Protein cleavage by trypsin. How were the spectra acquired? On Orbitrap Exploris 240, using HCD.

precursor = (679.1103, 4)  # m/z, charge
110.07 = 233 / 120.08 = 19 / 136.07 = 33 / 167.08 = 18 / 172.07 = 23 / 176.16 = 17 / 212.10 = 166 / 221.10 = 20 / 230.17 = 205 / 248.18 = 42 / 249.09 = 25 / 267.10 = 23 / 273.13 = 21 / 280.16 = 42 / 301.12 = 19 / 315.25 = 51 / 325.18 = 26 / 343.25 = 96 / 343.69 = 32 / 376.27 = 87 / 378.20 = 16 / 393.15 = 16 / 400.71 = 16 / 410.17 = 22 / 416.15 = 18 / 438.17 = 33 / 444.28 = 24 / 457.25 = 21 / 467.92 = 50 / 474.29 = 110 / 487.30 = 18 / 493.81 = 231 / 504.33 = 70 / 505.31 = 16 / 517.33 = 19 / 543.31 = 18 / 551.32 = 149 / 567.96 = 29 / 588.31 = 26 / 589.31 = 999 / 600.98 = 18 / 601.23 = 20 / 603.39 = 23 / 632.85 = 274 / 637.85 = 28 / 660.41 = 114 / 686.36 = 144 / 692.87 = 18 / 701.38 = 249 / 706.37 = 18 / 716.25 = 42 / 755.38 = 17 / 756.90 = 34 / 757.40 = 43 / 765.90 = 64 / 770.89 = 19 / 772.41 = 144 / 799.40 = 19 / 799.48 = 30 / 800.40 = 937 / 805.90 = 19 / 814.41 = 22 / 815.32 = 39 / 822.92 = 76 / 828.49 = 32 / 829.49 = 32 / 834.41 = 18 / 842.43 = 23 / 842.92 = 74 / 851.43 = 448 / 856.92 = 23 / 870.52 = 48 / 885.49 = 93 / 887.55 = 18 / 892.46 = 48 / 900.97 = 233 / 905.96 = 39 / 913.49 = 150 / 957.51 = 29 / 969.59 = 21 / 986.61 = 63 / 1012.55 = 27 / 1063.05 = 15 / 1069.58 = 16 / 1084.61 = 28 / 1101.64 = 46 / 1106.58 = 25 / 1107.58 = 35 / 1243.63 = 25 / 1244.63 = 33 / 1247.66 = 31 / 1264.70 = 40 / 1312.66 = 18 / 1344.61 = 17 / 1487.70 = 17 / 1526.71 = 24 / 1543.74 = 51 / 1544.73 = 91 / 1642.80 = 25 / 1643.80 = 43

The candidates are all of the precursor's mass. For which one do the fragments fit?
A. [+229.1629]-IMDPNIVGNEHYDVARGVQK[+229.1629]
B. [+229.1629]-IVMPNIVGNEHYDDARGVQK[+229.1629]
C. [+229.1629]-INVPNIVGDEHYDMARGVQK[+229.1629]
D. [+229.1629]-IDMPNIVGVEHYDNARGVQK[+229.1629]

The peptide is [+229.1629]-IMDPNIVGNEHYDVARGVQK[+229.1629] (A).

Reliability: 99%
Ion assignments: 110.07 -> H immonium, 136.07 -> Y immonium, 172.07 -> int. GN, 212.10 -> int. PN, 230.17 -> intact tag, 249.09 -> int. EH-H2O, 267.10 -> int. EH, 273.13 -> int. HY-CO, 301.12 -> int. HY, 315.25 -> a1, 325.18 -> int. PNI, 343.25 -> b1, 376.27 -> y1, 416.15 -> int. HYD, 438.17 -> int. GNEH, 444.28 -> y6++, 467.92 -> y10+++, 474.29 -> b2, 487.30 -> y2-NH3, 493.81 -> y7++, 504.33 -> y2, 551.32 -> y8++, 567.96 -> y13+++, 589.31 -> b3, 600.98 -> y14+++, 603.39 -> y3, 632.85 -> y9++, 660.41 -> y4, 686.36 -> b4, 692.87 -> y10-NH3++, 701.38 -> y10++, 756.90 -> y11-H2O++, 757.40 -> y11-H2O++ isotope, 765.90 -> y11++, 772.41 -> a5, 799.48 -> y5-NH3, 800.40 -> b5, 814.41 -> y12-NH3++, 822.92 -> y12++, 842.43 -> y13-H2O++, 842.92 -> y13-NH3++, 851.43 -> y13++, 870.52 -> y6-NH3, 885.49 -> a6, 887.55 -> y6, 892.46 -> y14-NH3++, 900.97 -> y14++, 913.49 -> b6, 957.51 -> y15++, 969.59 -> y7-NH3, 986.61 -> y7, 1012.55 -> b7, 1063.05 -> y17++, 1069.58 -> b8, 1084.61 -> y8-NH3, 1101.64 -> y8, 1247.66 -> y9-NH3, 1264.70 -> y9, 1312.66 -> b10